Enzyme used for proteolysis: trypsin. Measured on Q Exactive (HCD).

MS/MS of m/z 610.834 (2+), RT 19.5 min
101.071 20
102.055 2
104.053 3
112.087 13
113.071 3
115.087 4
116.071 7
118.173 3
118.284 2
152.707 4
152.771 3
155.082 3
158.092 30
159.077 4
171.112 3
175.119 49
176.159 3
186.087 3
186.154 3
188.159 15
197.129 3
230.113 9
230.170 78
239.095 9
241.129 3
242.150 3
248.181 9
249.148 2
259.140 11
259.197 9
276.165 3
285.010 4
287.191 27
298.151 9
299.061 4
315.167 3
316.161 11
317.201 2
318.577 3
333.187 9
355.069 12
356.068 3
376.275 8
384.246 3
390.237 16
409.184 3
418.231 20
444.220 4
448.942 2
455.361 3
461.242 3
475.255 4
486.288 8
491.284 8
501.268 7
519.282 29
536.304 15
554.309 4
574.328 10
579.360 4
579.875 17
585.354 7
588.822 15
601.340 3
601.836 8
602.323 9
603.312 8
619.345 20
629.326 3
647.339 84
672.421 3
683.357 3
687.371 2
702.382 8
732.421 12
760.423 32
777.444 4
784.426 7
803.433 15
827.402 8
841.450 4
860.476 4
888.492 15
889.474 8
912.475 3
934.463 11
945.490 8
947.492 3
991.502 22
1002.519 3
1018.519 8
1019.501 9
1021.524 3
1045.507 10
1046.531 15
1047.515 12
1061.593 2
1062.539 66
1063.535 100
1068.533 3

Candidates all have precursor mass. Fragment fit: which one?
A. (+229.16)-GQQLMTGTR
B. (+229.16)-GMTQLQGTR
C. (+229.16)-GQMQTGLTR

Choice B ((+229.16)-GMTQLQGTR).

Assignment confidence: very high, 99%
Peak annotations:
ion	m/z
imm Q	101.071
imm M	104.053
imm R-NH3	112.087
y1-NH3	158.092
int(GT)	159.077
y1	175.119
int(QG)	186.087
int(TQ)	230.113
tag ion	230.170
int(QL)	242.150
y2-NH3	259.140
a1	259.197
y2	276.165
b1	287.191
y3-NH3	316.161
y3	333.187
a2	390.237
b2	418.231
y4-NH3	444.220
y4	461.242
a3	491.284
b3-H2O	501.268
b3	519.282
y5	574.328
p-H2O^2	601.836
p-NH3^2	602.323
a4	619.345
b4-H2O	629.326
b4	647.339
y6	702.382
a5	732.421
b5	760.423
y7	803.433
b6	888.492
y8	934.463
b7	945.490
b8	1046.531